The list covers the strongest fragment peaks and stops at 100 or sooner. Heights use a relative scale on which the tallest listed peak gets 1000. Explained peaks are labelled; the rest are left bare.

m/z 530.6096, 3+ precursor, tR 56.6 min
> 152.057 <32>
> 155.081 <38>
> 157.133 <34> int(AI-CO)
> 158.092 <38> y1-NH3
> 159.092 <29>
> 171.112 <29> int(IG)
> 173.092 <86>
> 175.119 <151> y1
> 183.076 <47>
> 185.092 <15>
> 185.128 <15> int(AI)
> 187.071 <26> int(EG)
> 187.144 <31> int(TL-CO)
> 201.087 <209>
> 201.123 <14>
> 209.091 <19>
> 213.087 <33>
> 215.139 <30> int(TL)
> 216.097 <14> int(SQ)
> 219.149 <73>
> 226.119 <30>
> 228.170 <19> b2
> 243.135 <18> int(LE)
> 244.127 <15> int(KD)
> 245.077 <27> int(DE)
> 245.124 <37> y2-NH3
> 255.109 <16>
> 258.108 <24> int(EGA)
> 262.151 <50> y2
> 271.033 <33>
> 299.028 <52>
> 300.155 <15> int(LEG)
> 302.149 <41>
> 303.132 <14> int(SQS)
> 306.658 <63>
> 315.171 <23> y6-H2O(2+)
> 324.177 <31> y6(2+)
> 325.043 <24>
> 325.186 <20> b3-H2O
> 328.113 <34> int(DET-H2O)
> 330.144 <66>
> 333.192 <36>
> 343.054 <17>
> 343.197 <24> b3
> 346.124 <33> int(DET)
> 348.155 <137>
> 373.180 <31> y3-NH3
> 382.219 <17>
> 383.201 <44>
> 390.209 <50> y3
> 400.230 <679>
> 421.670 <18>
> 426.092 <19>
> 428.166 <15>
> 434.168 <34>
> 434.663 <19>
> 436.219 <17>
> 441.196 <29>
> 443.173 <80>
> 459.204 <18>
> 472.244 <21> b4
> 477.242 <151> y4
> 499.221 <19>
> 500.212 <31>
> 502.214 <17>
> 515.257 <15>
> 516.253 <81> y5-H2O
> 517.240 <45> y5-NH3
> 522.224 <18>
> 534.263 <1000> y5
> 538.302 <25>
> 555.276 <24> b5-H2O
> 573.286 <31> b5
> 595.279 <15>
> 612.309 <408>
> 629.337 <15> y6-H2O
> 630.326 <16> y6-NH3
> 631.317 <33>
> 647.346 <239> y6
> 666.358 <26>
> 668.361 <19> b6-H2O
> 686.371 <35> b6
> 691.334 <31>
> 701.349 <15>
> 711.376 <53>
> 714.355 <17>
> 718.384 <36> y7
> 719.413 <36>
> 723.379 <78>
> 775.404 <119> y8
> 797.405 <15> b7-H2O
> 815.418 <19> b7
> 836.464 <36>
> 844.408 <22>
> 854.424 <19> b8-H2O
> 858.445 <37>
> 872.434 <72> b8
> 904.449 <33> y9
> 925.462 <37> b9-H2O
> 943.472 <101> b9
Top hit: VKDETLEGAIGSQSR - 0.99
Molecular formula: C65H112N20O26
Error: +0.8 ppm
Intensity explained: 49%
Bond coverage: 13 of 14
Source protein: Outer membrane protein assembly factor BamA (bamA, Q5LSU6)
Position in protein: 129-143
Organism: Ruegeria pomeroyi
Order taken from the database: V1-K2

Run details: Species listed for the study: Alteromonas macleodii and Ruegeria pomeroyi DSS-3. Sample details: strain: DSS-3; material: cells; medium: glucose + acetate. Proteolysis was carried out with trypsin. Spectrometer: Orbitrap Fusion.